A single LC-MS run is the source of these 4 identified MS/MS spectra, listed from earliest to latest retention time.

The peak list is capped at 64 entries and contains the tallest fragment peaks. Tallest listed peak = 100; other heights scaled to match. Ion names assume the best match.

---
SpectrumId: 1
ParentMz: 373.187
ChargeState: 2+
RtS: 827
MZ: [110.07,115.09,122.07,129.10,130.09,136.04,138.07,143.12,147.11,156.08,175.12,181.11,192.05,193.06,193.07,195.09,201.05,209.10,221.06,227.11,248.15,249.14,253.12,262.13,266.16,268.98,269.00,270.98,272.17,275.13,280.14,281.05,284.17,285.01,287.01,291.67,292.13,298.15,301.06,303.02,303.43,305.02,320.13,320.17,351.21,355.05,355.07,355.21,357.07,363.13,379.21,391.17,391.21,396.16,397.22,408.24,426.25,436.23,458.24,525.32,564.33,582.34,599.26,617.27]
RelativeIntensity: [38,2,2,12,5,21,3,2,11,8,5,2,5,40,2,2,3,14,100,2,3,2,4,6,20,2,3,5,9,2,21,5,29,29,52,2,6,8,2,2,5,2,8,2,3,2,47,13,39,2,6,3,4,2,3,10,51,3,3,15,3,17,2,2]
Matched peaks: {"147.11": "y1 +K", "284.17": "y2 +H", "355.21": "y3 +A", "426.25": "y4 +A", "525.32": "y5 +V", "582.34": "y6 +G", "291.67": "y6++", "221.06": "b2 +M(+31.99)G", "320.13": "b3 +V", "391.17": "b4 +A", "599.26": "b6 +AH", "129.10": "y1-H2O", "130.09": "y1-NH3", "266.16": "y2-H2O", "408.24": "y4-H2O", "136.04": "a1", "193.06": "a2", "292.13": "a3", "181.11": "int AH-CO", "209.10": "int AH", "280.14": "int AAH", "379.21": "int VAAH", "110.07": "immonium H"}
Sequences that fit:
* M(+31.99)GVAAHK	good
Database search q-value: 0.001

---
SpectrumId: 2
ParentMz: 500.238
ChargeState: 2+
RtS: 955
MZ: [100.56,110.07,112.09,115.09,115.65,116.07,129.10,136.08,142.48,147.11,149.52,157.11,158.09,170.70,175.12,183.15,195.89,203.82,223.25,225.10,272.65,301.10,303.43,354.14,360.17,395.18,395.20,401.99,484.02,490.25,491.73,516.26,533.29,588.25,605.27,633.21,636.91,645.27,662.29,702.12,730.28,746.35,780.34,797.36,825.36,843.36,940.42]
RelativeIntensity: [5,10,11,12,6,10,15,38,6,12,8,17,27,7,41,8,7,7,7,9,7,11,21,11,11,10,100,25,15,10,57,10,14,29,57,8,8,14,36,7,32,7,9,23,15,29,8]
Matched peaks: {"175.12": "y1 +R", "395.20": "y3 +GY", "730.28": "y6 +GM(+31.99)D", "843.36": "y7 +L", "490.25": "b4", "605.27": "b5 +D", "662.29": "b6 +G", "825.36": "b7 +Y", "157.11": "y1-H2O", "158.09": "y1-NH3", "588.25": "b5-NH3", "645.27": "b6-NH3", "797.36": "a7", "491.73": "precursor-NH3++", "112.09": "immonium R-NH3", "136.08": "immonium Y"}
Sequences that fit:
* RLGM(+31.99)DGYR	good
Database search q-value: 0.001

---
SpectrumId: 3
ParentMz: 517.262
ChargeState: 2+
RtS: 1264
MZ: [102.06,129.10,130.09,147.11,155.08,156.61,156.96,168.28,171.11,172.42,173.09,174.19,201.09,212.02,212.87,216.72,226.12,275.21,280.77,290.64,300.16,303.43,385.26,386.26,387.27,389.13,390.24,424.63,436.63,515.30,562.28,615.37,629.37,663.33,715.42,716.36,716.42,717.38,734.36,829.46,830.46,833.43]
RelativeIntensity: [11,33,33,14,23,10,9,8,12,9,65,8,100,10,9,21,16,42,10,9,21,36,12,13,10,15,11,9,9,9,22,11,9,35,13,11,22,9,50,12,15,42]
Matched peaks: {"147.11": "y1 +K", "275.21": "y2 +K", "390.24": "y3 +D", "562.28": "y5 +GD", "663.33": "y6 +T", "734.36": "y7 +A", "833.43": "y8 +V", "201.09": "b2 +AE", "300.16": "b3 +V", "129.10": "y1-H2O", "130.09": "y1-NH3", "716.36": "y7-H2O", "173.09": "a2", "171.11": "int VA", "389.13": "int TGDD", "102.06": "immonium E"}
Sequences that fit:
* AEVATGDDKK	firm
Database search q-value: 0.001 | Specificity: one end was not made by the enzyme

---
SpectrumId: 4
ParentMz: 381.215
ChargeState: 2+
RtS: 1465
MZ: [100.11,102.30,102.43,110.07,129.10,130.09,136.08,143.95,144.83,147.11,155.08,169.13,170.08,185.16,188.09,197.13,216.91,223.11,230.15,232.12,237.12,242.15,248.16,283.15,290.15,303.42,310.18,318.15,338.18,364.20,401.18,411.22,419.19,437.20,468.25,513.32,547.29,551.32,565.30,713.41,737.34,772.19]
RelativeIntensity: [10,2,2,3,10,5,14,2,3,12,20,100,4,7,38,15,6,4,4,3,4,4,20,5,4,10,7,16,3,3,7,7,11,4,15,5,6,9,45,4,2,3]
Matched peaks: {"147.11": "y1 +K", "248.16": "y2 +T", "411.22": "y3 +Y", "468.25": "y4 +G", "565.30": "y5 +P", "283.15": "y5++", "197.13": "b2 +PV", "129.10": "y1-H2O", "130.09": "y1-NH3", "230.15": "y2-H2O", "547.29": "y5-H2O", "169.13": "a2", "155.08": "int PG", "318.15": "int PGY", "419.19": "int PGYT", "136.08": "immonium Y"}
Sequences that fit:
* PVPGYTK	firm
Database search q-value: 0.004 | Specificity: one end was not made by the enzyme

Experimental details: Organism(s): Homo sapiens. TRIzol protein extraction from buccal cells, buffer exchange to ammonium bicarbonate, ethyl acetate detergent removal, Lys-C/trypsin digestion; nanoLC C18 EasySpray 2 h gradient, Q Exactive HF-X top20 DDA, label-free quantification. Recorded for this sample: material: buccal epithelial cells; clinical group: healthy control. Protein digestion was performed with trypsin. Fragment spectra were generated by HCD and measured on Q Exactive HF-X.